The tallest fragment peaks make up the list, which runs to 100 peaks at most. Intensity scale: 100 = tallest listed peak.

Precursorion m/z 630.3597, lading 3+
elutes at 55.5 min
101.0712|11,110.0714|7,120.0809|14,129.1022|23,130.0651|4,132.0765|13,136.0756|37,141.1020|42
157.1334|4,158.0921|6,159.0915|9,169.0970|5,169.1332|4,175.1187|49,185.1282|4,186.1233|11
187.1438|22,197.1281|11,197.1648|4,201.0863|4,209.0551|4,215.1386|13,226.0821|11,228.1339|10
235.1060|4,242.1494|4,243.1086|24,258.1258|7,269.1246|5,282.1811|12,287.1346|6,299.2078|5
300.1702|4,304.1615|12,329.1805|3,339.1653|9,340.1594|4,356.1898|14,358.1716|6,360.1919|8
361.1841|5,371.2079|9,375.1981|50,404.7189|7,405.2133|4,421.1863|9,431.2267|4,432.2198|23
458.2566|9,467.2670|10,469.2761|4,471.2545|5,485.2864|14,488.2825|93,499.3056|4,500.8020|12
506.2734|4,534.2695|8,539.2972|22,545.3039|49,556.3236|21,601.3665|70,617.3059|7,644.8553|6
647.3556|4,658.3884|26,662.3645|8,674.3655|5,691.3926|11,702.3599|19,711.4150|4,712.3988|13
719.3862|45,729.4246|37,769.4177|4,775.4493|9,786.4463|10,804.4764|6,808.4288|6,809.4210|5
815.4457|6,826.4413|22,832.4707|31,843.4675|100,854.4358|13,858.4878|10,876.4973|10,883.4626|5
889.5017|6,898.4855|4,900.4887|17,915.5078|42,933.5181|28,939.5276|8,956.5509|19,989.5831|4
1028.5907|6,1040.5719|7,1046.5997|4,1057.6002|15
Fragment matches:
y1 +R: 175.1187
y2 +E: 304.1615
y3 +A: 375.1981
y4 +L: 488.2825
y5 +L: 601.3665
y6 +Q: 729.4246
y7 +N: 843.4675
y8 +I: 956.5509
y9 +T: 1057.6002
b1 +(cam)-K: 186.1233
b2 +L: 299.2078
b3 +W: 485.2864
b4 +A: 556.3236
b5 +Y: 719.3862
b6 +L: 832.4707
b7 +T: 933.5181
b7^2: 467.2670
b8 +I: 1046.5997
b10^2 +NQ: 644.8553
y1-17: 158.0921
y2-17: 287.1346
y3-17: 358.1716
y4-17: 471.2545
y6-18: 711.4150
y6-17: 712.3988
y7-17: 826.4413
y8-17: 939.5276
y9-17: 1040.5719
b2-17: 282.1811
b2-18^2: 141.1020
b4-17: 539.2972
b5-17: 702.3599
b6-17: 815.4457
b7-18: 915.5078
b7-18^2: 458.2566
b8-18: 1028.5907
a5: 691.3926
a6: 804.4764
internal-LA-28: 157.1334
internal-LA: 185.1282
internal-LT-28: 187.1438
internal-LT-18: 197.1281
internal-AE: 201.0863
internal-LT: 215.1386
internal-IN: 228.1339
internal-AY: 235.1060
internal-QL: 242.1494
internal-NQ: 243.1086
internal-WA: 258.1258
internal-LW: 300.1702
internal-TIN: 329.1805
internal-INQ: 356.1898
internal-LWA: 371.2079
internal-WAY: 421.1863
internal-INQL: 469.2761
internal-LWAY: 534.2695
immonium Q: 101.0712
immonium Y: 136.0756
immonium W: 159.0915
Putative peptide: (cam)-KLWAYLTINQLLAER [85%] / K(cam)LWAYLTINQLLAER [5%]
The site of the modification is ambiguous.
Chemical formula: C88H141N23O23; Monoisotopic mass: 1888.0571 Da; Mass error: +0.1 ppm; Matched intensity: 74%; Cleavages seen: 14 of 14; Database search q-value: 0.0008; Species: Homo sapiens; Observed mass: 1888.057 Da

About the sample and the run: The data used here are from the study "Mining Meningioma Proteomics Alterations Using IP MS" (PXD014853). The sample is from Homo sapiens. Experimental condition: material: brain tumor tissue lysate; treatment: immunoprecipitation with anti-ANXA2 antibody; extract: ANXA2 immunoprecipitate, SDS-PAGE separated. The digesting enzyme was trypsin. For these measurements the instrument was Q Exactive and fragmentation was done by HCD.